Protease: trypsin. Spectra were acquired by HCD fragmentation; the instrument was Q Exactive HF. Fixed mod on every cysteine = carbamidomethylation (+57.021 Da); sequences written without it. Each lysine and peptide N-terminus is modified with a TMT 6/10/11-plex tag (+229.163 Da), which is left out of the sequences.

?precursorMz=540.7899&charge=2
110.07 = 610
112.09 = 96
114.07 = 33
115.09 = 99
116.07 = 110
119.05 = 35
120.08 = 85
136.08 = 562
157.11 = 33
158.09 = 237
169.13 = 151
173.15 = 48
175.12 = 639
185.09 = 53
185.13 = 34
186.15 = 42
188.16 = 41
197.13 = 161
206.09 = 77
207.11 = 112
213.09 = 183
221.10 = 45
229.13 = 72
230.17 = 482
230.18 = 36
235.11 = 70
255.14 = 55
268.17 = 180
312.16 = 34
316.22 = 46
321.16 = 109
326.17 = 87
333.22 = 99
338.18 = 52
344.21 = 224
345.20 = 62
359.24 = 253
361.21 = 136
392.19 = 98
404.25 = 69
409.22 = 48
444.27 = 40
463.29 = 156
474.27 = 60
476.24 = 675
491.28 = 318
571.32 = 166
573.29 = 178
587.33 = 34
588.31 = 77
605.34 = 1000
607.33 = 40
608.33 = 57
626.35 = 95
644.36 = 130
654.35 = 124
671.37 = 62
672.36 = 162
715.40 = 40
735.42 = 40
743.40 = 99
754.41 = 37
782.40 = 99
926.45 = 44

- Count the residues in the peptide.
  Residues: 7.

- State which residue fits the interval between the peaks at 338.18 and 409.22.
  Observed difference: 71.04. Matching residue: alanine (A). Residue mass: 71.04.

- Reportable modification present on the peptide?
  Negative.

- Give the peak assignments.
  175.12 (y1) | 338.18 (y2) | 409.22 (y3) | 605.34 (y5) | 361.21 (b1) | 476.24 (b2) | 573.29 (b3) | 672.36 (b4) | 743.40 (b5) | 157.11 (y1-18) | 158.09 (y1-17) | 321.16 (y2-17) | 392.19 (y3-17) | 588.31 (y5-17) | 654.35 (b4-18) | 333.22 (a1) | 644.36 (a4) | 715.40 (a5) | 169.13 (internal PV-28) | 185.09 (internal DP-28) | 197.13 (internal PV) | 207.11 (internal AY-28) | 213.09 (internal DP) | 235.11 (internal AY) | 268.17 (internal PVA) | 312.16 (internal DPV) | 112.09 (imm. R-17) | 136.08 (imm. Y) | 230.17 (intact tag)

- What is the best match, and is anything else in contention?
  MDPVAYR 0.99
Looks chimeric with: NFYQEHPDLAR, 3+, precursor 540.28. Ions: 359.24 (y3) | 474.27 (y4) | 491.28 (b2) | 571.32 (y5) | 782.40 (b4)